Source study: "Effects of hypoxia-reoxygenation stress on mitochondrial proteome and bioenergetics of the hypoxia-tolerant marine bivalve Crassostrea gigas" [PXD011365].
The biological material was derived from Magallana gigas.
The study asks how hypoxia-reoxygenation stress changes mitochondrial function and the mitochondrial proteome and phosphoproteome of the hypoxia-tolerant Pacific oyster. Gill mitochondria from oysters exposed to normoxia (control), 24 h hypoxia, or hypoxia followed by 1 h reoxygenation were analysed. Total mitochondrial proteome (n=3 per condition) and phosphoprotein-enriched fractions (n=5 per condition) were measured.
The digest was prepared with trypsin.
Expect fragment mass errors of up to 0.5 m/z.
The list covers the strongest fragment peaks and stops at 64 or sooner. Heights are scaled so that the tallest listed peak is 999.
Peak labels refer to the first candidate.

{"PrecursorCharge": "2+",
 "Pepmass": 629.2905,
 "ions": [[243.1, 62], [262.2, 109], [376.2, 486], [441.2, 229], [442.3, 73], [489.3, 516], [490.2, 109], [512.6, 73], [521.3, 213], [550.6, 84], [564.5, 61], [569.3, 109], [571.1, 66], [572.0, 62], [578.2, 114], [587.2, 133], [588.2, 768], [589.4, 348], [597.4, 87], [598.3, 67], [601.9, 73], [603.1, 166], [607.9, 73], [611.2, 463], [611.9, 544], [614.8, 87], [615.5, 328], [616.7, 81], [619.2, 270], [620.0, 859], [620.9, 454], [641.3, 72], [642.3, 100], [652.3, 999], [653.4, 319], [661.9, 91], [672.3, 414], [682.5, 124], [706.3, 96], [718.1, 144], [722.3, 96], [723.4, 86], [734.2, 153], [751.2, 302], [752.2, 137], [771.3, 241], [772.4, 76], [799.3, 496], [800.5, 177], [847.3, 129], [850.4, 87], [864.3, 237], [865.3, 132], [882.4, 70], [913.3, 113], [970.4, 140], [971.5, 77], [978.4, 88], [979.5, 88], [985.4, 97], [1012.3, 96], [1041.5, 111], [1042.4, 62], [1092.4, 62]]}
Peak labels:
| m/z | ion |
|---|---|
| 262.2 | y(2) |
| 376.2 | y(3) |
| 489.3 | y(4) |
| 652.3 | y(5) |
| 799.3 | y(6) |
| 913.3 | y(7) |
| 970.4 | y(8) |
| 1041.5 | y(9) |
| 521.3 | y(9)^2+ |
| 882.4 | b(8) |
| 441.2 | b(5)-H2O |
| 588.2 | b(6)-H2O |
| 751.2 | b(7)-H2O |
| 864.3 | b(8)-H2O |
| 978.4 | b(9)-H2O |
| 620.0 | prec-H2O^2+ |
| 490.2 | y(4) isotope |
| 589.4 | b(6)-H2O isotope |
| 653.4 | y(5) isotope |
| 800.5 | y(6) isotope |
| 971.5 | y(8) isotope |
| 1042.4 | y(9) isotope |
Best match: ESAGNFYINDK
Confidence: secure
Formula: C55H80N14O20; Share of listed intensity explained: 53%; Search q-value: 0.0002; Measured neutral mass: 1256.566 Da; Residues whose order the peaks leave open: E1-S2, D10-K11